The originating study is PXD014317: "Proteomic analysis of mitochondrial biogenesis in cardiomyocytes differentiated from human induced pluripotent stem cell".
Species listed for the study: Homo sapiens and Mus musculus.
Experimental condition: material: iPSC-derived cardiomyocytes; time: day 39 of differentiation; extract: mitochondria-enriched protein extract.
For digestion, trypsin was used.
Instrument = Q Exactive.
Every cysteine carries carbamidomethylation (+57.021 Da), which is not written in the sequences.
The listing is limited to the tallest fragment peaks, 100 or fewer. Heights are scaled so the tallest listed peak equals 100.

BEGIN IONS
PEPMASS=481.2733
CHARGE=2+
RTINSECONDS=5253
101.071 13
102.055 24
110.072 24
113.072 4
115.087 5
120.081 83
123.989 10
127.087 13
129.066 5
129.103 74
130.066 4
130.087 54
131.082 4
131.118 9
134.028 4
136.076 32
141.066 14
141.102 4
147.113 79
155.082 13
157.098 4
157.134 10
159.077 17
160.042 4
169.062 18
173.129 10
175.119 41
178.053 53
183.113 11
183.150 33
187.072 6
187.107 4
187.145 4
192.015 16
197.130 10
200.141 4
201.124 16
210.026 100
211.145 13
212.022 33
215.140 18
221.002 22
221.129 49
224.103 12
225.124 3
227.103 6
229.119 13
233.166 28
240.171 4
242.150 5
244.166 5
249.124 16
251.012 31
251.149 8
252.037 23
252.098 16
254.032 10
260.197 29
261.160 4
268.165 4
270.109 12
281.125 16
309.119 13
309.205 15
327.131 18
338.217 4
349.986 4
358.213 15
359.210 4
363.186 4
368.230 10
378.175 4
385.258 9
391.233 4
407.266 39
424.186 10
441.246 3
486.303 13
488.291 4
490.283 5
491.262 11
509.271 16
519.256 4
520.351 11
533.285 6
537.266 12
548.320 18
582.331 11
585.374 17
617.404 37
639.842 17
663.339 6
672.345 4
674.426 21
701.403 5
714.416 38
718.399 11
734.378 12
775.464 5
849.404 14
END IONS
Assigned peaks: [(102.055, "a1"), (120.081, "imm. F"), (129.103, "y1-18"), (130.087, "y1-17"), (147.113, "y1"), (159.077, "a2"), (169.062, "b2-18"), (187.072, "b2"), (260.197, "y2"), (268.165, "int(GPI)"), (270.109, "b3-18"), (309.205, "y5^2+"), (327.131, "b4-18"), (358.213, "int(PIF)"), (407.266, "y3"), (424.186, "b5-18"), (520.351, "y4"), (537.266, "b6-18"), (617.404, "y5"), (674.426, "y6")]
Possible sequences:
1) EGTGPIFIK (confidence 0.99)
Modifications: none; Error: +4.2 ppm; Intensity explained: 35%; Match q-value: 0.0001; Protein match: Titin (TTN, Q8WZ42); Observed mass: 960.532 Da